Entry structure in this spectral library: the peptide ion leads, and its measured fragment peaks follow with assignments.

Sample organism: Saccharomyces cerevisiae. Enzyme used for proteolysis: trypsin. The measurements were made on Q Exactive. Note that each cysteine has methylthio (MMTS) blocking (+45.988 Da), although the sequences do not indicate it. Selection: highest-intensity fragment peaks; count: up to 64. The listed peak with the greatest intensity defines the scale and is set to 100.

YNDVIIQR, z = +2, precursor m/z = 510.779
72.082	14	immonium V
74.061	3	?
84.045	3	immonium Q-NH3
84.081	11	?
86.097	60	immonium L/I
94.252	3	?
97.487	2	?
102.055	3	?
110.072	8	?
120.081	14	?
129.102	13	?
130.086	3	?
136.076	100	immonium Y
147.044	3	?
147.113	8	?
169.134	58	?
175.118	15	y1
181.097	3	?
187.108	3	?
197.128	12	?
199.180	17	II-CO internal
204.135	3	?
227.176	8	II internal
233.093	15	?
240.099	3	?
278.113	12	b2
286.151	3	y2-NH3
303.177	5	y2
376.116	4	b3-NH3
393.140	22	b3
399.234	3	y3-NH3
416.262	24	y3
422.239	8	?
428.262	4	?
429.176	3	?
447.190	12	?
492.260	5	?
502.249	3	?
529.345	45	y4
628.413	22	y5
648.410	4	?
743.440	41	y6
759.362	34	?
793.445	4	?
823.365	21	?
857.485	18	y7
858.448	3	?
Confidence in the match: confident, 99%

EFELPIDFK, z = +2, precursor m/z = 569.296
84.045	8	immonium E-H2O
84.081	5	immonium K-NH3
86.097	75	immonium L/I
97.479	7	?
102.055	37	a1
120.081	41	immonium F
129.102	19	y1-H2O
136.075	9	?
143.117	21	?
147.113	18	y1
171.113	7	?
183.149	9	LP-CO internal
197.127	16	?
211.144	8	LP internal
228.134	15	?
231.113	49	?
244.165	29	?
249.122	33	a2
252.962	15	?
259.107	23	b2-H2O
277.118	7	b2
294.179	32	y2
299.171	8	?
310.176	6	y5^2
326.170	28	PID internal
360.151	5	?
383.264	5	?
388.150	24	b3-H2O
409.207	25	y3
473.240	7	PIDF internal
476.262	6	?
536.612	5	?
619.343	100	y5
704.367	9	?
732.426	15	y6
739.512	6	?
861.460	5	y7
863.769	5	?
892.472	6	?
Confidence in the match: confident, 99%

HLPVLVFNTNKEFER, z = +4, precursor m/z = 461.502
129.066	5	?
129.102	15	?
130.086	4	?
133.085	10	?
136.075	11	?
147.112	15	?
159.091	3	?
167.055	9	?
169.085	5	?
169.133	3	?
175.118	16	y1
185.163	3	?
186.087	3	?
187.107	2	?
187.143	9	?
197.128	5	?
201.101	40	?
201.122	15	?
214.117	3	?
215.139	4	?
216.097	3	?
217.098	3	?
219.148	9	?
223.154	19	a2
226.155	3	?
244.166	3	?
247.144	3	?
251.149	49	b2
254.149	14	?
255.119	9	?
262.117	4	?
298.177	3	?
310.209	3	LPV internal
341.015	10	?
359.027	100	?
429.087	66	?
445.120	5	?
447.270	31	b4
451.227	12	y3
475.250	5	?
505.251	9	?
519.253	5	y8^2
560.351	19	b5
565.333	14	?
580.271	19	y4
584.773	3	?
592.789	18	y9^2
634.315	3	?
652.322	16	?
676.403	4	?
708.369	10	y5
765.398	4	?
791.411	4	?
793.438	10	?
822.405	9	y6
923.455	13	y7
1020.474	3	y8-NH3
1037.497	11	y8
Confidence in the match: confident, 99%

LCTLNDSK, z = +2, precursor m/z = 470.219
70.066	7	?
72.081	12	?
74.061	2	immonium T
84.045	3	?
84.081	10	immonium K-NH3
86.097	100	immonium L/I
88.040	1	immonium D
101.071	3	?
104.053	5	?
110.072	2	?
120.081	30	?
129.102	9	y1-H2O
130.087	4	y1-NH3
136.076	12	?
147.113	6	y1
157.133	12	?
173.056	3	?
173.129	1	?
175.119	10	?
185.129	1	?
185.165	1	?
186.123	1	?
187.090	7	?
187.144	3	?
189.088	1	?
197.128	1	?
199.181	11	?
204.134	3	?
215.140	1	?
217.137	1	?
219.149	22	?
227.175	3	?
234.145	7	y2
235.092	11	a2
246.181	2	?
247.143	6	?
249.160	5	?
254.151	1	?
258.109	1	?
258.145	4	?
263.088	2	b2
267.116	2	?
275.172	3	?
286.139	10	?
288.204	1	?
319.210	1	?
324.130	3	?
342.177	4	?
349.172	1	y3
359.204	15	?
417.221	6	?
422.240	10	?
463.214	5	y4
466.267	1	?
522.267	17	?
530.305	7	?
535.326	3	?
576.298	3	y5
648.403	2	?
653.306	23	?
677.345	12	y6
693.368	28	?
792.436	1	?
826.340	6	y7
Confidence in the match: confident, 99%

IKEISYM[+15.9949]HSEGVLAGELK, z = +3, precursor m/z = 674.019
147.112	33	y1
169.097	5	?
175.119	9	?
184.071	7	?
195.114	7	?
197.127	5	?
200.140	8	?
201.124	5	?
202.082	8	?
215.138	5	?
225.123	23	?
240.133	9	?
242.150	5	LAG internal
242.186	20	b2
243.133	27	?
260.196	41	y2
272.172	7	?
286.139	7	EGV internal
327.203	5	?
331.234	19	?
342.202	57	?
343.204	60	?
371.229	21	b3
399.226	5	EGVL internal
413.238	60	?
414.241	100	?
418.259	5	?
431.305	17	?
446.262	18	y4
486.309	6	?
492.281	9	?
513.316	5	?
517.296	6	y5
566.292	6	?
570.307	8	y11^2
630.385	18	y6
642.358	8	?
736.866	5	?
740.405	6	?
741.419	7	?
768.876	16	y14^2
776.316	9	?
786.476	17	y8
790.392	17	?
825.412	9	y15^2
845.408	6	?
848.931	7	?
857.935	6	?
881.436	8	b7
890.438	8	?
892.438	9	?
903.473	18	?
915.527	5	y9
940.534	5	?
954.481	6	?
963.479	19	?
1002.547	29	y10
1003.534	7	?
1020.524	9	?
1045.510	7	?
1046.524	7	?
1131.544	6	?
1132.590	17	?
1139.612	10	y11
Confidence in the match: confident, 99%

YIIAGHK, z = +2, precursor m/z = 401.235
60.045	3	?
66.245	2	?
69.070	1	?
70.066	24	?
72.081	34	?
84.045	6	?
84.081	14	immonium K-NH3
86.097	83	immonium L/I
88.040	4	?
91.054	1	?
102.055	4	?
110.071	13	immonium H
112.087	1	?
119.049	1	?
120.081	4	?
129.102	15	y1-H2O
130.086	5	y1-NH3
136.075	100	immonium Y
147.044	1	?
147.112	11	y1
156.076	2	?
167.092	4	GH-CO internal
169.133	1	?
173.129	1	?
175.119	9	?
183.113	1	?
186.124	1	?
195.087	6	GH internal
197.128	2	?
199.180	4	?
201.122	2	?
226.118	4	?
229.118	1	?
249.159	97	a2
263.162	1	y5^2
266.125	7	AGH internal
266.160	8	y2-H2O
267.115	1	?
276.155	1	?
277.154	17	b2
284.137	2	?
284.171	8	y2
306.155	4	?
311.173	1	?
311.207	1	?
323.182	3	y3-H2O
341.193	12	y3
345.223	4	?
351.196	19	?
352.215	1	?
363.188	3	?
379.208	14	IAGH internal
394.219	6	y4-H2O
397.218	7	?
412.178	2	?
412.229	26	y4
507.303	8	?
525.313	67	y5
547.307	3	?
574.292	6	?
604.327	11	?
638.397	11	y6
689.319	6	?
701.384	6	?
Confidence in the match: confident, 99%